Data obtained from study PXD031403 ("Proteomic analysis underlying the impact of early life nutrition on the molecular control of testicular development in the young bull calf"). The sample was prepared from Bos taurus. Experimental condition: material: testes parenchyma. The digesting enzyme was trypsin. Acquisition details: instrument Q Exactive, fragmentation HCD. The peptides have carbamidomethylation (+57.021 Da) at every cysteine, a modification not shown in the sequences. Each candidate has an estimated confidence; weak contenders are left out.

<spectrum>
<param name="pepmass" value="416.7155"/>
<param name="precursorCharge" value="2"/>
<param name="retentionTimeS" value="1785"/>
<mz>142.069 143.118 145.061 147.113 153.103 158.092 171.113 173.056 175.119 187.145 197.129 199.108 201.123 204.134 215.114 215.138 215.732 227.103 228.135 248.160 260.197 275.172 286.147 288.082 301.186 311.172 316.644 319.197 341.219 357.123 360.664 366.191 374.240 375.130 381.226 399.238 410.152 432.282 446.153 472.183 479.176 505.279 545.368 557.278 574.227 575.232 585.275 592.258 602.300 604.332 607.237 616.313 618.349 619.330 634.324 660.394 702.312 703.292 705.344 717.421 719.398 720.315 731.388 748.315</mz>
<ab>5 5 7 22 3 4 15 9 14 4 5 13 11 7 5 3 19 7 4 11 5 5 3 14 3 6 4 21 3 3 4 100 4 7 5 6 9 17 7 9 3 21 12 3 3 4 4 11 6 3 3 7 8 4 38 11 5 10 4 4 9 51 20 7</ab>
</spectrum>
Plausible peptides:
* TPEMNIK, high, 99%
PTMs: none | Share of listed intensity explained: 38% | Cleavages seen: 6 of 6 | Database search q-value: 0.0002 | From protein: AHNAK nucleoprotein (AHNAK, A0A3Q1NE82) | Protein positions: 3005-3011 | Organism: Bos taurus | Neutral mass: 831.416 Da
Fragment matches: 147.11 y1, 260.20 y2, 374.24 y3, 505.28 y4, 634.32 y5, 366.19 y6²⁺, 199.11 b2, 616.31 y5-H2O, 171.11 a2, 357.12 EMN-H2O internal, 375.13 EMN internal, 472.18 PEMN internal, 585.28 PEMNI internal
Probably co-isolated: DGDLIATK [z=2] - 173.06 b2, 248.16 y2, 288.08 b3, 319.20 y3, 432.28 y4, 545.37 y5, 660.39 y6